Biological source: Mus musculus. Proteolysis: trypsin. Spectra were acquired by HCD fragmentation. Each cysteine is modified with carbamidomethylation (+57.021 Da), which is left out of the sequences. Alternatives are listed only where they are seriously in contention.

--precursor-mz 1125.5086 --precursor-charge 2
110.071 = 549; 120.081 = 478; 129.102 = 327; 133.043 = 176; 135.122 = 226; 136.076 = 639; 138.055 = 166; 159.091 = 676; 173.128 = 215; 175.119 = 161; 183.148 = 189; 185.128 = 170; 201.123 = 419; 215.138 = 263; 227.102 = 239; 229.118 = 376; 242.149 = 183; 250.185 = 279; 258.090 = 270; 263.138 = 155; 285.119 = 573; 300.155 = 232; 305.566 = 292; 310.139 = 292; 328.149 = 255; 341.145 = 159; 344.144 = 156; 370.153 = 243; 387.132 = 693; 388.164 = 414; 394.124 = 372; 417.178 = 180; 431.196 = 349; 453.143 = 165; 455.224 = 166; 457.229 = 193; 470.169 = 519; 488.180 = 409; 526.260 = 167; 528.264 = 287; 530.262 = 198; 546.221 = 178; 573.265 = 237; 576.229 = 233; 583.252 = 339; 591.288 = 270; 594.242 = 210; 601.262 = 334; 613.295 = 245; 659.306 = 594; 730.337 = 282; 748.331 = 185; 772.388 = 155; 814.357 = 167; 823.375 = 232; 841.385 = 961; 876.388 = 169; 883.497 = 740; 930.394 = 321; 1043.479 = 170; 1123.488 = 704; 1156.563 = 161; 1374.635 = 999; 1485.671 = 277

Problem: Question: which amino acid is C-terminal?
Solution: E (glutamate).

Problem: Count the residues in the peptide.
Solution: 20 amino acid residues.

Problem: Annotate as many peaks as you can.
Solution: 1374.635 y13, 387.132 b3, 285.119 y2, 110.071 imm(H), 470.169 b4-H2O, 120.081 imm(F), 488.180 b4, 431.196 IGME internal, 583.252 b5-H2O, 601.262 b5, 930.394 y9, 310.139 PET-H2O internal, 1485.671 y14-NH3, 258.090 b2, 328.149 PET internal, 613.295 y6, 573.265 a5, 748.331 b6, 242.149 AGI internal, 133.043 a1, 1043.479 y10, 876.388 b7, 526.260 y5, 455.224 y4

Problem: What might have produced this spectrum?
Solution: CPETLFQPSFIGMESAGIHE (confidence 99%)

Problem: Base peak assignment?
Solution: For m/z 1374.635, the assignment is y13: the last 13 residues (PSFIGMESAGIHE), charge 1+.

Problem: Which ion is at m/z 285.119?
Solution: m/z 285.119 = y2; the last 2 residues (HE), charge 1+.

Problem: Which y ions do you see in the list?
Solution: y2, y4, y5, y6, y9, y10 and y13.

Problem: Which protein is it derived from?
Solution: Actin, alpha skeletal muscle (Acta1, P68134), residues 259 to 278; number of other genes with the same peptide: 4.